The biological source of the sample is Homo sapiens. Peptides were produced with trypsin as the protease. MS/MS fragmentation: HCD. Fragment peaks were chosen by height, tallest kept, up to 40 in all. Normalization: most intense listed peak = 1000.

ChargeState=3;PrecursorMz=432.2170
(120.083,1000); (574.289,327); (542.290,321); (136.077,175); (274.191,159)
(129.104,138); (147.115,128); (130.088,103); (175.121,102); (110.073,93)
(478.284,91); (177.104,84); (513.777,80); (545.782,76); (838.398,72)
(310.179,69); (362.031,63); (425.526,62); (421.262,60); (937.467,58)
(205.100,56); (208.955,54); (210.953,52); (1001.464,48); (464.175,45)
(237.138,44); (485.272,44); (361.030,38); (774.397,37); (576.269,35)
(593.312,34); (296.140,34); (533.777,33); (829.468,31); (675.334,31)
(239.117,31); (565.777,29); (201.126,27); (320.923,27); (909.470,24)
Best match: FGNM(+15.99)TRVYYK (prob. 99%)
Mods: oxidation on M4
Chemical formula: C59H87N15O16S
Share of listed intensity explained: 65%
Protein's organism: Homo sapiens
Observed mass: 1293.629 Da
Ions assigned: 147.115 y1 +K, 310.179 y2 +Y, 829.468 y6, 545.782 y8++ +NM(+15.99), 574.289 y9++ +G, 205.100 b2 +FG, 129.104 y1-H2O, 130.088 y1-NH3, 513.777 y8-CH4SO++, 542.290 y9-CH4SO++, 565.777 y9-NH3++, 177.104 a2, 120.083 imm F, 136.077 imm Y